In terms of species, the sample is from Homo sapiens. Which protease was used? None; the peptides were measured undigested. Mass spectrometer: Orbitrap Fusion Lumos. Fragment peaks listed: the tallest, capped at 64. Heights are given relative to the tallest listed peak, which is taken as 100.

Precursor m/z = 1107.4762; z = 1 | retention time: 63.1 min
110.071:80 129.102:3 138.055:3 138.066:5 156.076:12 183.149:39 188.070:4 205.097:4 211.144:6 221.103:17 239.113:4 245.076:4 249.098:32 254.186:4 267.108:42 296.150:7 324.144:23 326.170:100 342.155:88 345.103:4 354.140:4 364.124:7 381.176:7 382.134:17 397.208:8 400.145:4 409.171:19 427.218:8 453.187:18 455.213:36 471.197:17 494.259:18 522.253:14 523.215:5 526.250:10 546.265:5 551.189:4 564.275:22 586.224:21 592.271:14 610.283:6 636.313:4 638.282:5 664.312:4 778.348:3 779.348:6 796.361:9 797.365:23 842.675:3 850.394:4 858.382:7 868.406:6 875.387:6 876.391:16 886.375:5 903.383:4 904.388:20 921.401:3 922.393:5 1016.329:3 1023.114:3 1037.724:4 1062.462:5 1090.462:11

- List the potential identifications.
  (-17.03)-QEAPIDEHW
Conf.: secure, 99%
Competing matches: none

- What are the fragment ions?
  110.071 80 imm(H)
129.102 3 n/a
138.055 3 n/a
138.066 5 n/a
156.076 12 n/a
183.149 39 n/a
188.070 4 n/a
205.097 4 y1
211.144 6 n/a
221.103 17 n/a
239.113 4 n/a
245.076 4 n/a
249.098 32 n/a
254.186 4 n/a
267.108 42 n/a
296.150 7 n/a
324.144 23 y2-H2O
326.170 100 int PID
342.155 88 y2
345.103 4 n/a
354.140 4 n/a
364.124 7 int DEH-H2O
381.176 7 a4
382.134 17 int DEH
397.208 8 int APID
400.145 4 n/a
409.171 19 b4
427.218 8 n/a
453.187 18 y3-H2O
455.213 36 int PIDE
471.197 17 y3
494.259 18 a5
522.253 14 b5
523.215 5 n/a
526.250 10 n/a
546.265 5 n/a
551.189 4 n/a
564.275 22 n/a
586.224 21 y4
592.271 14 int PIDEH
610.283 6 n/a
636.313 4 n/a
638.282 5 n/a
664.312 4 n/a
778.348 3 y6-H2O
779.348 6 n/a
796.361 9 y6
797.365 23 n/a
842.675 3 n/a
850.394 4 n/a
858.382 7 n/a
868.406 6 n/a
875.387 6 a8
876.391 16 n/a
886.375 5 n/a
903.383 4 b8
904.388 20 n/a
921.401 3 n/a
922.393 5 n/a
1016.329 3 n/a
1023.114 3 n/a
1037.724 4 n/a
1062.462 5 n/a
1090.462 11 n/a

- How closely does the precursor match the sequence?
  +1.8 ppm, based on a calculated m/z of 1107.4742.